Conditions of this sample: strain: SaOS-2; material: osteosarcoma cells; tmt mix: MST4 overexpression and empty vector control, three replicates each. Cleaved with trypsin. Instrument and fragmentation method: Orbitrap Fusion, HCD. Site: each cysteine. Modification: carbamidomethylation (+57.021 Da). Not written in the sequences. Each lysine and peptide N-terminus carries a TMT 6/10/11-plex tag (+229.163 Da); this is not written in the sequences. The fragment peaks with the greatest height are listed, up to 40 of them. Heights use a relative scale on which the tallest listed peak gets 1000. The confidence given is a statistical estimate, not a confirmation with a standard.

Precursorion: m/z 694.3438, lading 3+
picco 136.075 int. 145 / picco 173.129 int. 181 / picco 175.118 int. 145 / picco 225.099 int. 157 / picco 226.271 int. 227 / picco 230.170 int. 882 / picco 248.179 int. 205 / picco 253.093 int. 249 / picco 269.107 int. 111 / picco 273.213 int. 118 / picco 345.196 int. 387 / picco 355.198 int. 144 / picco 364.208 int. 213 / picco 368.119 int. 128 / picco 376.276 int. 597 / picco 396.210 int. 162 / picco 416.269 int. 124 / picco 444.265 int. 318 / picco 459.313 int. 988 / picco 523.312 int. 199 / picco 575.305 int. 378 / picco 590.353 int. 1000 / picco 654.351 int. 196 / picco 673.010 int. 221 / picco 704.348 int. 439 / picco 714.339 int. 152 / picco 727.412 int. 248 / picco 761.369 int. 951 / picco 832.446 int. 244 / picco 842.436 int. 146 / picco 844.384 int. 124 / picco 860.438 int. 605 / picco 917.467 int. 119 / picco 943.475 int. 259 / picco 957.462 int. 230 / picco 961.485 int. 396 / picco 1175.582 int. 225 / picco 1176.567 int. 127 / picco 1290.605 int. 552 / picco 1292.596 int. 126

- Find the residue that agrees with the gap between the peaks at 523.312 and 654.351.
  Difference 131.039, in line with methionine (M) (residue mass 131.040).

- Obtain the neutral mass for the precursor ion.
  With 1.00728 as the proton mass, (m/z − 1.00728) × 3 = 2080.010 Da.

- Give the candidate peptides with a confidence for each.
  DVMEGVTVDDHMM[Oxidation]K (highly likely, 95%)

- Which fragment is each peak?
  internal DH-CO (225.099) | tag ion (230.170) | internal DH (253.093) | internal HM (269.107) | b1 (345.196) | y4-CH4SO^2+ (364.208) | internal DDH (368.119) | y1 (376.276) | y4^2+ (396.210) | a2 (416.269) | b2 (444.265) | y2-CH4SO (459.313) | y2 (523.312) | b3 (575.305) | y3-CH4SO (590.353) | y3 (654.351) | precursor-CH4SO^3+ (673.010) | b4 (704.348) | b11^2+ (714.339) | y4-CH4SO (727.412) | b5 (761.369) | a6 (832.446) | y5-CH4SO (842.436) | b6 (860.438) | b7-H2O (943.475) | y6-CH4SO (957.462) | b7 (961.485) | b9 (1175.582) | b10 (1290.605)